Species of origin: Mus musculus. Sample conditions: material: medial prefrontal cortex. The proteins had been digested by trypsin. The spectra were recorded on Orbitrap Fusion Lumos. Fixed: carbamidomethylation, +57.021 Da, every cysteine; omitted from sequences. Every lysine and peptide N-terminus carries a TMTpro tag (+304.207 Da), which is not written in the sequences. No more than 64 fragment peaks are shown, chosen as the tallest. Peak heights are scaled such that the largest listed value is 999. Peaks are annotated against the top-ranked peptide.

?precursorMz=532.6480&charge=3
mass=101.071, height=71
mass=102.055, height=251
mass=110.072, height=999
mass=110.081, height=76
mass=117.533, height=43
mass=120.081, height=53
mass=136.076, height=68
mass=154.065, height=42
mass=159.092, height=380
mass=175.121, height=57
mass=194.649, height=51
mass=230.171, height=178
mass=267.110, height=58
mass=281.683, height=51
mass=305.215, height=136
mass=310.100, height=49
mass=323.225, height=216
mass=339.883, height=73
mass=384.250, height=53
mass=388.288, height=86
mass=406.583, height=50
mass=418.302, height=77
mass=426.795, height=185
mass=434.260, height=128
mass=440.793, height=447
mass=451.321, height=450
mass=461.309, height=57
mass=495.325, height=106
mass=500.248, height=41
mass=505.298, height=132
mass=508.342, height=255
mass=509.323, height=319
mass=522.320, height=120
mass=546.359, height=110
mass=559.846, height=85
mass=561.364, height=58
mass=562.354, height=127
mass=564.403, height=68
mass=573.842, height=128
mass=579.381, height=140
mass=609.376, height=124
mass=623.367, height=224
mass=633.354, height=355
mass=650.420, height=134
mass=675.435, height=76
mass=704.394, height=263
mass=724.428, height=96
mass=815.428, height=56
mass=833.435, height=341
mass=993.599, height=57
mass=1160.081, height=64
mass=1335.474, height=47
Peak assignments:
451.321 → y1 +K
579.381 → y2 +Q
650.420 → y3 +A
434.260 → b1 +E
505.298 → b2 +A
633.354 → b3 +Q
704.394 → b4 +A
833.435 → b5 +E
562.354 → y2-NH3
281.683 → y2-NH3^2+
815.428 → b5-H2O
101.071 → Q immonium
102.055 → E immonium
305.215 → whole tag
Top hit: EAQAELAQK, probability 99%
Molecular formula: C57[13C]14H120N14[15N]4O22; Theoretical neutral mass: 1594.9176 Da; Share of listed intensity explained: 33%; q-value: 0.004; Source protein: NEDD4-binding protein 3 (N4bp3, Q8C7U1); Taxon: Mus musculus